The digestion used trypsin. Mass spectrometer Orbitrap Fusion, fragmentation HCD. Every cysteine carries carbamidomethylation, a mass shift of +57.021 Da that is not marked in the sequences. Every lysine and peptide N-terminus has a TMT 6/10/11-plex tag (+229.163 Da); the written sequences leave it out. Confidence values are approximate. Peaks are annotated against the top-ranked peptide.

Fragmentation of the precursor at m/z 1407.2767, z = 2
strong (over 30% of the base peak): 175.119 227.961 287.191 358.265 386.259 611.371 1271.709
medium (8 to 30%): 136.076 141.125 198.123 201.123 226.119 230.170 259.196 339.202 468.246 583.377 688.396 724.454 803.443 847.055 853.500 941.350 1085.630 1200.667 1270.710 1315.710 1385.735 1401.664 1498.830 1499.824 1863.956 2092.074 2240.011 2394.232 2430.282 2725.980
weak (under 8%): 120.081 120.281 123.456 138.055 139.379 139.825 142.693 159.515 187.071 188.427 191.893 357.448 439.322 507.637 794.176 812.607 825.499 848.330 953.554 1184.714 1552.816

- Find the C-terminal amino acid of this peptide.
  Arginine [R].

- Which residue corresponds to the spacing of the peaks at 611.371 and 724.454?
  The gap equals 113.083 and corresponds to leucine or isoleucine (L/I), which has a residue mass of 113.084.

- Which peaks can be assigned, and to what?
  175.119 y1 +R, 688.396 y6, 1085.630 y10, 1270.710 y12 +AN, 1385.735 y13 +D, 1498.830 y14 +I, 287.191 b1 +G, 386.259 b2 +V, 611.371 b4 +PQ, 724.454 b5 +I, 853.500 b6 +E, 1315.710 b10, 259.196 a1, 358.265 a2, 583.377 a4, 825.499 a6, 187.071 internal DA, 198.123 internal PQ-CO, 201.123 internal VT, 226.119 internal PQ, 339.202 internal PQI, 468.246 internal PQIE, 120.081 imm(F), 230.170 cleaved tag

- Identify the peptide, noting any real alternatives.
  {"GVPQIEVTFDIDANGILNVTALER": "90%"}

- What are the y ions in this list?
  y1, y6, y10, y12, y13 and y14.

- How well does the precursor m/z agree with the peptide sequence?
  The theoretical m/z is 1407.2660, which gives an error of +7.6 ppm.